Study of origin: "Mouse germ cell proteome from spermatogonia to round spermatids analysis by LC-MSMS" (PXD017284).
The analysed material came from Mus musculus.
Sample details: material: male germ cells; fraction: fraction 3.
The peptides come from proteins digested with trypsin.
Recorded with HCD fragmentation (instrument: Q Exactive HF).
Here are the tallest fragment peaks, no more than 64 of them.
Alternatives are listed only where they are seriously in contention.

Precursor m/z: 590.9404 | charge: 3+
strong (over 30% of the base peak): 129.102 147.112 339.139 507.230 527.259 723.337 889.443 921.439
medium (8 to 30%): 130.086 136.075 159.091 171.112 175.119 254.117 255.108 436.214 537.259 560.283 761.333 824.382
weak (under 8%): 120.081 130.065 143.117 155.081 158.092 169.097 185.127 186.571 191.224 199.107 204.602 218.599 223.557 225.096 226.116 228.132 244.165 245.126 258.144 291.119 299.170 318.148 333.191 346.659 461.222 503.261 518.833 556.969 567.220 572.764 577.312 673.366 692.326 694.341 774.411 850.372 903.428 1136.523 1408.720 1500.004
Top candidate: HSNPAQGSAPTWTSSSR - 0.99
Theoretical neutral mass: 1769.8081 Da
Precursor mass error: -4.9 ppm
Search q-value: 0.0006
Peak annotations: 921.439 y8, 507.230 b5, 339.139 b3, 723.337 y6, 537.259 y5, 159.091 immonium W, 824.382 y7, 761.333 b8-H2O, 171.112 internal PT-CO, 254.117 b5++, 436.214 y4, 175.119 y1, 199.107 internal PT, 218.599 b4++, 903.428 y8-H2O, 461.222 y8++, 346.659 b7++, 850.372 b9, 225.096 b2, 1136.523 y11, 245.126 y2-NH3, 169.097 internal PA, 158.092 y1-NH3, 318.148 b6++